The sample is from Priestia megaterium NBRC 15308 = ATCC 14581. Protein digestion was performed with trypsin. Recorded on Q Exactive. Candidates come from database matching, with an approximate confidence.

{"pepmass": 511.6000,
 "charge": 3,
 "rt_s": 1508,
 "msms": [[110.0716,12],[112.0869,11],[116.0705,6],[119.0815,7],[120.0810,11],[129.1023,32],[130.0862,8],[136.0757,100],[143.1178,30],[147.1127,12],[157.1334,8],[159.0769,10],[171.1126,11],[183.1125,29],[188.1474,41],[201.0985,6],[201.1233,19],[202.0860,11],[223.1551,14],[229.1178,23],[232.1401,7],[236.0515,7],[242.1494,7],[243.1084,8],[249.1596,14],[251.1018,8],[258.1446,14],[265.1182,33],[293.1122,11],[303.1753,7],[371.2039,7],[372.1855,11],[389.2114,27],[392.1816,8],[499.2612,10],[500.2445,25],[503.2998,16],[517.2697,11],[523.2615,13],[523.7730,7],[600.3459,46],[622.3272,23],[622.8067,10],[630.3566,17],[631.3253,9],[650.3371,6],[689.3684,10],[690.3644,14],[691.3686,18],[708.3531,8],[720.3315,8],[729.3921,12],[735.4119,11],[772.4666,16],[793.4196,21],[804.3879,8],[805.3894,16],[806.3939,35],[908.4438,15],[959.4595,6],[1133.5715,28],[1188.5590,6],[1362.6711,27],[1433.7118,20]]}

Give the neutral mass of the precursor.
1531.778 Da, found by subtracting 1.00728 from the m/z and multiplying the difference by 3.

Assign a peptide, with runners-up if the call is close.
VATQSAVRGEIMDR
Estimated confidence: 0.99

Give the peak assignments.
720.3315,y6
523.7730,y9++
1133.5715,y10
631.3253,y11++
1362.6711,y12
1433.7118,y13
171.1126,b2
622.3272,b12++
622.8067,y11-NH3++
708.3531,y13-H2O++
143.1178,a2
112.0869,R-NH3 immonium

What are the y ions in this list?
y6, y9, y10, y11, y12 and y13.

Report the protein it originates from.
serine-type D-Ala-D-Ala carboxypeptidase (BG04_1702, A0A0B6AP99), residues 152 to 165.

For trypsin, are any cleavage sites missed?
1 (after R8).

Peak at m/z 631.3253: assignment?
m/z 631.3253 is assigned as y11++, that is, the last 11 residues (QSAVRGEIMDR), charge 2+.